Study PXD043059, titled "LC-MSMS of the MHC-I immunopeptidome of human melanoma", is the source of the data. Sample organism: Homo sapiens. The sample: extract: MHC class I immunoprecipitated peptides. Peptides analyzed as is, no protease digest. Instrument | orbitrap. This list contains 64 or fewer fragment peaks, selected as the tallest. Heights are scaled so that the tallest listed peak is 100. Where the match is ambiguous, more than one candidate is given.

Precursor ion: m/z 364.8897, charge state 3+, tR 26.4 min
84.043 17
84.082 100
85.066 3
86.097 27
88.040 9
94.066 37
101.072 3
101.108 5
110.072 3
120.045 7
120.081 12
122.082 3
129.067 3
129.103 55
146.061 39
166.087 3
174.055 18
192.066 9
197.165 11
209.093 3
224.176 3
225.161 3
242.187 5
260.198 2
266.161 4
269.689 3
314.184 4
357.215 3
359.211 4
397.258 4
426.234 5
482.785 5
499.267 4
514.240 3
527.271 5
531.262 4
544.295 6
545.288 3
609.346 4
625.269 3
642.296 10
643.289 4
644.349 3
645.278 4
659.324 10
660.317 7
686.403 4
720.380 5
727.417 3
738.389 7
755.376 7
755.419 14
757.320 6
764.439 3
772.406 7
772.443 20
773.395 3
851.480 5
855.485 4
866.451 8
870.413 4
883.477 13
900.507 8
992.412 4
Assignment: KLSSVRQKF - 90%
Monoisotopic mass: 1091.6451 Da
Precursor mass error: +2.0 ppm
Intensity explained: 33%
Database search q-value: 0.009
Organism: Homo sapiens
Order not shown by the fragments: S4-K8
Marked peaks:
166.087 → y1
764.439 → y6
851.480 → y7
426.234 → y7 2+
482.785 → y8 2+
242.187 → b2
224.176 → b2-H2O
225.161 → b2-NH3
101.108 → a1
359.211 → precursor-NH3 3+
84.043 → Q-NH3 immonium
84.082 → K-NH3 immonium
86.097 → L/I immonium
101.072 → Q immonium
120.081 → F immonium